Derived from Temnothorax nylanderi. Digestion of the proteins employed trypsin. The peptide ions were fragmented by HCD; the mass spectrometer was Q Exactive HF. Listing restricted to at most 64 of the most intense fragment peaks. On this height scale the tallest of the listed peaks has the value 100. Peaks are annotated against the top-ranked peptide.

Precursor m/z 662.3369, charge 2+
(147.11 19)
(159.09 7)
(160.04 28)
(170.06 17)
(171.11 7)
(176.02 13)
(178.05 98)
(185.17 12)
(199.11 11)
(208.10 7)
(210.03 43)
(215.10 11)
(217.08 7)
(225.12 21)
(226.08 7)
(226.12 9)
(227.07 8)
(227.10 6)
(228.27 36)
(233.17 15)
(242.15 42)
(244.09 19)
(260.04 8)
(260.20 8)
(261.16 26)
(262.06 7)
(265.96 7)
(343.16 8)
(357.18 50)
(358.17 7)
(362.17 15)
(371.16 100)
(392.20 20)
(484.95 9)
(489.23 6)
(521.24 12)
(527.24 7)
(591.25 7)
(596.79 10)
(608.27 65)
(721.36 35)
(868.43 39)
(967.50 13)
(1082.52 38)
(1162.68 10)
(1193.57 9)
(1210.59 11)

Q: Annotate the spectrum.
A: y5 608.27, b3 357.18, b2 242.15, y7 868.43, y9 1082.52, y6 721.36, y2 261.16, b2-NH3 225.12, y3 392.20, y1 147.11, QD internal 244.09, DVF internal 362.17, y8 967.50, y4 521.24, DV internal 215.10, y10 1210.59, y10-H2O(2+) 596.79, y10-NH3 1193.57, QDV internal 343.16, y5-NH3 591.25, SE internal 217.08

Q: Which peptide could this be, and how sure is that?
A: {"IQDVFISEMNK": 0.99}

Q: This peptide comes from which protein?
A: Phosphotransferase (LOC112465487, A0A6J1R7A3, Temnothorax curvispinosus), residues 46 to 56 (shared; other genes: 1).

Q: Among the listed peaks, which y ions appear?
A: y1, y2, y3, y4, y5, y6, y7, y8, y9 and y10.

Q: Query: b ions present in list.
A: b2 and b3.

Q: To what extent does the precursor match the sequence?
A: The theoretical m/z is 662.3343, which gives an error of +3.9 ppm.